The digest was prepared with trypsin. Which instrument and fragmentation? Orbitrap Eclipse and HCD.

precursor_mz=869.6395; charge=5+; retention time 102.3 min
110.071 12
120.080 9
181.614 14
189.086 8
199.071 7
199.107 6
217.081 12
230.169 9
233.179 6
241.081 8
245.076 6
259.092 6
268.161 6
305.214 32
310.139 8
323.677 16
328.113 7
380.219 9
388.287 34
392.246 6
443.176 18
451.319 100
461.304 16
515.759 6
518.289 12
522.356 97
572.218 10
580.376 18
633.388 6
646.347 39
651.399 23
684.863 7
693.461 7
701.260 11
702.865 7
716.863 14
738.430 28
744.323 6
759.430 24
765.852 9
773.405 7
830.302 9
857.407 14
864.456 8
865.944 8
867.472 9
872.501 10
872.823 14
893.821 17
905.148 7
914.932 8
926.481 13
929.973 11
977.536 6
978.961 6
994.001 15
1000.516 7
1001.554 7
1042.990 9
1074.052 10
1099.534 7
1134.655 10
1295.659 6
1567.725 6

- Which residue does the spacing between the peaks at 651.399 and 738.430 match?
  The difference is 87.031, which corresponds to serine (S), residue mass 87.032.

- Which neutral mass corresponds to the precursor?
  4343.161 Da = 5 × (m/z − 1.00728).

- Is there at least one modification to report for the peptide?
  Yes, it carries a TMTpro tag on the N-terminus, phosphorylation on S3, oxidation on M8, a TMTpro tag on K18 and a TMTpro tag on K29.

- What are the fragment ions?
  y1+ = 451.32, y2+ = 522.36, y3+ = 651.40, y4+ = 738.43, y5+ = 867.47, y11+ = 1567.73, y12++ = 1000.52, y13++ = 1074.05, b1+ = 392.25, b4+ = 744.32, b5+ = 857.41, b7+ = 1099.53, b10++ = 765.85, b13++ = 914.93, b14++ = 978.96, b15++ = 1042.99, b18+++ = 926.48, y3-H2O+ = 633.39, b3-H3PO4+ = 518.29, b4-H3PO4+ = 646.35, b5-H3PO4+ = 759.43, b7-H3PO4+ = 1001.55, b9-H3PO4+ = 1295.66, b10-H3PO4++ = 716.86, b11-H3PO4++ = 773.41, b13-H3PO4++ = 865.94, b14-H3PO4++ = 929.97, b15-H3PO4++ = 994.00, ES-CO internal = 189.09, ES-H2O internal = 199.07, PT internal = 199.11, ES internal = 217.08, EE-H2O internal = 241.08, ED internal = 245.08, EE internal = 259.09, PTED internal = 443.18, PTEDE internal = 572.22, FK(+304.21) internal = 580.38, IFK(+304.21) internal = 693.46, PTEDEE internal = 701.26, imm. H = 110.07, imm. F = 120.08, cleaved tag = 305.21

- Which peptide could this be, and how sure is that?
  (+304.21)-SGS(+79.97)QLLEM(+15.99)FHIGQQQIFK(+304.21)PTEDEEESEAK(+304.21)
How sure: high

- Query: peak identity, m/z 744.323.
  The peak at m/z 744.323 comes from b4+, that is, the first 4 residues (SGSQ), charge 1+.